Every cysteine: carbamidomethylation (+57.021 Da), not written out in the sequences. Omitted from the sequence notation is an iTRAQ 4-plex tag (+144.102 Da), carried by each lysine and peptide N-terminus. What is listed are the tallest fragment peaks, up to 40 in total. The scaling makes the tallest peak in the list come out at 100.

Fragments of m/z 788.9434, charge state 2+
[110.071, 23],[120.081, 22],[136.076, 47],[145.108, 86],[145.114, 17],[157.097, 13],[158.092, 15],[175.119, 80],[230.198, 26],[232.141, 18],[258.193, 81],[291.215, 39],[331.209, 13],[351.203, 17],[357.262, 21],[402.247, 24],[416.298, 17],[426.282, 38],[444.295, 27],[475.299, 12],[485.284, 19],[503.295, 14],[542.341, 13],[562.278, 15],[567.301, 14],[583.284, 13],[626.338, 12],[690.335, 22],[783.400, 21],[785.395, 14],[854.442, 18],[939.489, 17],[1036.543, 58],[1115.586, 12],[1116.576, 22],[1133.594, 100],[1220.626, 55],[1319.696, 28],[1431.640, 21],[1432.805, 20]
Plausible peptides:
#1 LVSPPGVSIASYSR, 99%
Modified residues: only the fixed ones
Elemental formula: C68[13C]3H117N18[15N]O21
Monoisotopic mass: 1575.8742 Da
Intensity explained: 71%
Backbone bonds with an ion: 8 of 13
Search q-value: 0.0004
From protein: Ly6/PLAUR domain-containing protein 4 (Lypd4, Q8BVP6)
Position in protein: 95-108
Precursor neutral mass: 1575.872 Da
Peak assignments: 136.076 [immonium Y] | 145.108 [whole tag] | 157.097 [internal GV] | 158.092 [y(1)-NH3] | 175.119 [y(1)] | 230.198 [a(1)] | 258.193 [b(1)] | 351.203 [internal PPGV] | 357.262 [b(2)] | 416.298 [a(3)] | 426.282 [b(3)-H2O] | 444.295 [b(3)] | 567.301 [y(11)^2] | 583.284 [y(5)] | 783.400 [y(7)] | 939.489 [y(9)] | 1036.543 [y(10)] | 1115.586 [y(11)-H2O] | 1116.576 [y(11)-NH3] | 1133.594 [y(11)] | 1220.626 [y(12)] | 1319.696 [y(13)]

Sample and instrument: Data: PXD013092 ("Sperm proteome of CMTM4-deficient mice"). The sample was prepared from Mus musculus. The sample: material: sperm; itraq mix: Cmtm4 knockout and wild type. The digesting enzyme was trypsin. Data were collected on Q Exactive.